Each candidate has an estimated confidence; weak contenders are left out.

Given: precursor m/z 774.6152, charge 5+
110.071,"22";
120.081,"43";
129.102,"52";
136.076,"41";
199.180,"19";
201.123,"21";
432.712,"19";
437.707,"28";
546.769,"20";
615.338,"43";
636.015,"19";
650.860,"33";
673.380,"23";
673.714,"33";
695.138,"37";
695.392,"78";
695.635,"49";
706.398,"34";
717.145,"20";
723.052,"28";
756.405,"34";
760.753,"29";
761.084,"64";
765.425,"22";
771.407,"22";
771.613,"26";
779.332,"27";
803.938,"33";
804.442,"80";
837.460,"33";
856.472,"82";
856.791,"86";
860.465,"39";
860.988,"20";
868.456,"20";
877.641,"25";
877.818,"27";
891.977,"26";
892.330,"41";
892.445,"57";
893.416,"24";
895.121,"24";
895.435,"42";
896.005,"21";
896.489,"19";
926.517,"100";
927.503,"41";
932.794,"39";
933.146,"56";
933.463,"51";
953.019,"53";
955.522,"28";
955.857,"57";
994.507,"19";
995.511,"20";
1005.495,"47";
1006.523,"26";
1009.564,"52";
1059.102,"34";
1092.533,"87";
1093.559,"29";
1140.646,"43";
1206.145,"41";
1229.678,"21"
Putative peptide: GERDGYTLLSPLGVMYVLNALGGKHGIGRVDIVENR
Probability: 90%
Mods: none | Elemental formula: C170H278N50O51S | Calculated monoisotopic mass: 3868.0418 Da | Precursor mass error: -0.6 ppm | Share of listed intensity explained: 46% | Backbone bonds with an ion: 12 of 35 | Species: Akkermansia muciniphila | Observed mass: 3868.040 Da | Stretches of unproven order: G1-T7, P11-L12, A20-L21, G22-R36
Fragment assignments: imm(H) at 110.071; imm(Y) at 136.076; b8-H2O++ at 437.707; b10++ at 546.769; y19+++ at 673.380; y19+++ iso1 at 673.714; y20+++ at 706.398; y21+++ at 760.753; y21+++ iso1 at 761.084; b7 at 779.332; y15++ at 803.938; y22+++ at 804.442; y23+++ at 837.460; y24+++ at 856.472; y17++ at 896.005; y26+++ at 926.517; y18++ at 953.019; y27+++ at 955.522; y27+++ iso1 at 955.857; b9 at 1005.495; y19++ at 1009.564; y20++ at 1059.102; b10 at 1092.533; y21++ at 1140.646; y22++ at 1206.145

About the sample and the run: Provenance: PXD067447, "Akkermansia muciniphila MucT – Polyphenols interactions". Organism of origin: Akkermansia muciniphila ATCC BAA-835. Experimental condition: strain: MucT (ATCC BAA-835); material: cells; medium: basal medium; treatment: vehicle control; time: 12 h. The proteins were cleaved with trypsin. Spectra were acquired by HCD fragmentation; the instrument was Orbitrap Exploris 480.